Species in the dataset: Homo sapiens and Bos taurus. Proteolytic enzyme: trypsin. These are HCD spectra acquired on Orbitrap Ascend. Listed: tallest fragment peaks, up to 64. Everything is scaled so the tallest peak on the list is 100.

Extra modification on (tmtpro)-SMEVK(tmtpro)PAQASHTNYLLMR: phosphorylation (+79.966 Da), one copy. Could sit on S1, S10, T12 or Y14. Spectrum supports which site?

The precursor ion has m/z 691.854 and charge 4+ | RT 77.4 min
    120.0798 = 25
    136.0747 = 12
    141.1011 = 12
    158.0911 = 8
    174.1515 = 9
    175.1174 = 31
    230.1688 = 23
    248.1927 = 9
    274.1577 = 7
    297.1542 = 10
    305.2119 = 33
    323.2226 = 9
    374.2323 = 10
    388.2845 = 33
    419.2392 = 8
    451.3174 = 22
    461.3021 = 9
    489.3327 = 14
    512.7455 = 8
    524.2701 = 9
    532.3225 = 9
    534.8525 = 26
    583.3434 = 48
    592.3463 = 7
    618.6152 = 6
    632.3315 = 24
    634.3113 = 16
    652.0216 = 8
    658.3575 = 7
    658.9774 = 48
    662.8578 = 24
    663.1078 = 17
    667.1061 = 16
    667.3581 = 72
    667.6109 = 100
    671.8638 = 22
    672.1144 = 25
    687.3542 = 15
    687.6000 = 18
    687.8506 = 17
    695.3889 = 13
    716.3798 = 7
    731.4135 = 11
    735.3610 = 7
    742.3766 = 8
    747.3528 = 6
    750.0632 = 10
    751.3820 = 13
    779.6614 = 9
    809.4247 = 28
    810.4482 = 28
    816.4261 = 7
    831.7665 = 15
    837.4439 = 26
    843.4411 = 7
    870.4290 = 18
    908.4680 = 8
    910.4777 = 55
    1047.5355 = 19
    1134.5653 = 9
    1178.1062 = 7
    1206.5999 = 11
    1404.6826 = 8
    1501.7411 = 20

The site that agrees with b(5)²⁺ at 632.3315, y(13)²⁺ at 751.3820 and y(13) at 1501.7411 is S1 and not S10. Placement on S1 fits b(5)²⁺ at 632.3315, y(7) at 910.4777 and y(13) at 1501.7411; placement on T12 does not. Checked against b(5)²⁺ at 632.3315, y(6) at 809.4247 and y(7) at 910.4777: S1 fits, no fit for Y14. Site: S1. Peptide: (tmtpro)-S(ph)MEVK(tmtpro)PAQASHTNYLLMR.

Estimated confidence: 0.99
Peak assignments: imm Y at 136.0747, y(1)-NH3 at 158.0911, y(1) at 175.1174, internal-PAQ at 297.1542, cleaved tag at 305.2119, y(3) at 419.2392, y(8)²⁺ at 524.2701, y(4) at 532.3225, b(5)-H3PO4²⁺ at 583.3434, b(5)²⁺ at 632.3315, b(3)-H3PO4 at 634.3113, prec-H3PO4⁴⁺ at 667.3581, prec-H3PO4⁴⁺+i at 667.6109, b(6)-H2O²⁺ at 671.8638, prec-H2O⁴⁺ at 687.3542, prec-NH3⁴⁺ at 687.6000, prec-NH3⁴⁺+i at 687.8506, y(5) at 695.3889, b(7)²⁺ at 716.3798, b(8)-H3PO4²⁺ at 731.4135, y(13)-H2O²⁺ at 742.3766, y(13)²⁺ at 751.3820, y(6) at 809.4247, b(10)-H3PO4²⁺ at 810.4482, y(7) at 910.4777, y(8) at 1047.5355, y(9) at 1134.5653, y(12) at 1404.6826, y(13) at 1501.7411